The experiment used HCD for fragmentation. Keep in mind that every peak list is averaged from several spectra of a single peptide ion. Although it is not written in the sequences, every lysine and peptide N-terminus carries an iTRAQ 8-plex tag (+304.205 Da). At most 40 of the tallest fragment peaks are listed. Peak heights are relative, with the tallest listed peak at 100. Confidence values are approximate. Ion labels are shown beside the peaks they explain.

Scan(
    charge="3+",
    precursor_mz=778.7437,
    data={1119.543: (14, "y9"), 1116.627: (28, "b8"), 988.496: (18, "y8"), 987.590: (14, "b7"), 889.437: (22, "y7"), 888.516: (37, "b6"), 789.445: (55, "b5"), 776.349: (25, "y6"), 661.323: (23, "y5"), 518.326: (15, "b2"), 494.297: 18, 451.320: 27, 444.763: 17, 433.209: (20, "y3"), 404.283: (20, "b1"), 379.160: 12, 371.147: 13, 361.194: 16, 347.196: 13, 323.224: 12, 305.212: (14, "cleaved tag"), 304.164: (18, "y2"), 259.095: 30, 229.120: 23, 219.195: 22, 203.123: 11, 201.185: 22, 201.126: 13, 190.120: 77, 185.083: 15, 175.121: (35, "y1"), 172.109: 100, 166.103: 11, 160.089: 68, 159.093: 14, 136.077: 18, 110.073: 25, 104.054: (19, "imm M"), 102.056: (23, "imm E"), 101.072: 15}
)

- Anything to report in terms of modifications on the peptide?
  Nope.

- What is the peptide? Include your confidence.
    VNVGDVVEVMVLDIDEER (secure, 99%)

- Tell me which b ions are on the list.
  b1, b2, b5, b6, b7 and b8.